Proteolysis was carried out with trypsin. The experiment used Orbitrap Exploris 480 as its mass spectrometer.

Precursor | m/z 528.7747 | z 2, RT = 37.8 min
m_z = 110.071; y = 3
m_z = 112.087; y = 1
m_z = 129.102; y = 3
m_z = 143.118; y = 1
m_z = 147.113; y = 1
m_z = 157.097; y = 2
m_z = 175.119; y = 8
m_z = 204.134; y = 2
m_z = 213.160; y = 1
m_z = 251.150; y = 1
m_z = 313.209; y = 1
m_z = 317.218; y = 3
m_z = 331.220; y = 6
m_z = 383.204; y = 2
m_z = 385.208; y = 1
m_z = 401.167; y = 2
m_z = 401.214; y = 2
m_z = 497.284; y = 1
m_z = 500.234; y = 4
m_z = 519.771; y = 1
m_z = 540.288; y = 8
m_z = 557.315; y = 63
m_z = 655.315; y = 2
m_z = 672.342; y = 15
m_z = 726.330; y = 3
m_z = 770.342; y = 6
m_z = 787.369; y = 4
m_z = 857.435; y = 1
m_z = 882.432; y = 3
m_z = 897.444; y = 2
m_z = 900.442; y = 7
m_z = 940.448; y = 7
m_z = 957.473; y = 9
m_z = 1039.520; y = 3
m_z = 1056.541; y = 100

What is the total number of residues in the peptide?
It contains 9 residues.

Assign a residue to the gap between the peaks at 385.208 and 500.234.
Here the gap is 115.026, a match for aspartate (D) with its residue mass of 115.027.

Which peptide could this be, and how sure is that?
VGIDDPERR
Probability: 0.99

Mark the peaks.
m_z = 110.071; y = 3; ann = n/a
m_z = 112.087; y = 1; ann = imm(R-NH3)
m_z = 129.102; y = 3; ann = a2
m_z = 143.118; y = 1; ann = n/a
m_z = 147.113; y = 1; ann = n/a
m_z = 157.097; y = 2; ann = b2
m_z = 175.119; y = 8; ann = y1
m_z = 204.134; y = 2; ann = n/a
m_z = 213.160; y = 1; ann = n/a
m_z = 251.150; y = 1; ann = n/a
m_z = 313.209; y = 1; ann = y2-H2O
m_z = 317.218; y = 3; ann = n/a
m_z = 331.220; y = 6; ann = y2
m_z = 383.204; y = 2; ann = int(PER)
m_z = 385.208; y = 1; ann = b4
m_z = 401.167; y = 2; ann = int(GIDD)
m_z = 401.214; y = 2; ann = n/a
m_z = 497.284; y = 1; ann = n/a
m_z = 500.234; y = 4; ann = b5
m_z = 519.771; y = 1; ann = p-H2O++
m_z = 540.288; y = 8; ann = y4-NH3
m_z = 557.315; y = 63; ann = y4
m_z = 655.315; y = 2; ann = y5-NH3
m_z = 672.342; y = 15; ann = y5
m_z = 726.330; y = 3; ann = b7
m_z = 770.342; y = 6; ann = y6-NH3
m_z = 787.369; y = 4; ann = y6
m_z = 857.435; y = 1; ann = n/a
m_z = 882.432; y = 3; ann = b8
m_z = 897.444; y = 2; ann = n/a
m_z = 900.442; y = 7; ann = n/a
m_z = 940.448; y = 7; ann = y8-NH3
m_z = 957.473; y = 9; ann = y8
m_z = 1039.520; y = 3; ann = n/a
m_z = 1056.541; y = 100; ann = p

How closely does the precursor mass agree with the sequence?
With a calculated m/z of 528.7753, the error comes to -1.1 ppm.